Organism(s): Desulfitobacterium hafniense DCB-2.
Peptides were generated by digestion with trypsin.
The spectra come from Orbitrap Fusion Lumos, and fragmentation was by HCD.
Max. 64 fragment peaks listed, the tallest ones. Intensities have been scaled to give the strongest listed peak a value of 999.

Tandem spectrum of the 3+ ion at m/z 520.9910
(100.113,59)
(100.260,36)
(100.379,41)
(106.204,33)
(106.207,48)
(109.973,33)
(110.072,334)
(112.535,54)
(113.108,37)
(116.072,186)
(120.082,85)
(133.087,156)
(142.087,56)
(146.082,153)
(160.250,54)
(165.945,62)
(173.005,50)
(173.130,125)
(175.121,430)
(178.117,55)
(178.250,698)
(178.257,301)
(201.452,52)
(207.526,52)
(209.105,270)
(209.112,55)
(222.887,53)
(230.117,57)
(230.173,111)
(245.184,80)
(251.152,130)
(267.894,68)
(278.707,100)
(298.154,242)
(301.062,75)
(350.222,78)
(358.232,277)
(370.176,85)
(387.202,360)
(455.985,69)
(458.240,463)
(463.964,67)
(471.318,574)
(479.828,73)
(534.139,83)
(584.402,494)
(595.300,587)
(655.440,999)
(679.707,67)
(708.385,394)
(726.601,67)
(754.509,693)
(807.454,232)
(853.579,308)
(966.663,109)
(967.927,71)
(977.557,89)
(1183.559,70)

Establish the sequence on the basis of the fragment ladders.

With a charge of 3+, the precursor at m/z 520.9910 amounts to 1559.951 Da as a neutral molecule.

From a start of water plus a proton (19.018), the y ions read from the C-terminal end:
y1 175.121: +156.103 = R
y3 387.202: +212.081 = perhaps D + P (order unknown)
y4 458.240: +71.038 = A
y5 595.300: +137.060 = H
y6 708.385: +113.085 = L/I
y7 807.454: +99.069 = V
y9 977.557: +170.103 = perhaps A + V, or G + L/I (order unknown)
Remainder from the last y ion to MH+: 583.40 = a gap of unknown composition

Here is the b series, read from the N-terminus and starting from a proton (1.007):
b1 358.232: +357.225 = Q with the terminal +229.16
b2 471.318: +113.086 = L/I
b3 584.402: +113.084 = L/I
b4 655.440: +71.038 = A
b5 754.509: +99.069 = V
b6 853.579: +99.070 = V
b7 966.663: +113.084 = L/I

These steps get as far as (tmt)-QLLAVVLHA<212.081>R, leaving the gaps open. L stands for leucine or isoleucine, which have the same mass.

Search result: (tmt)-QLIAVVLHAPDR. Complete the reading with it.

Gap 212.081 -> PD (212.080)
The peptide's calculated mass is 1559.935 Da.

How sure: almost certain, 99%
Peak annotations: 175.121 = y1, 387.202 = y3, 458.240 = y4, 595.300 = y5, 298.154 = y5(2+), 708.385 = y6, 807.454 = y7, 977.557 = y9, 358.232 = b1, 471.318 = b2, 584.402 = b3, 655.440 = b4, 754.509 = b5, 853.579 = b6, 966.663 = b7, 370.176 = y3-NH3, 209.105 = internal HA, 251.152 = internal LH, 350.222 = internal VLH, 110.072 = imm. H, 230.173 = tag ion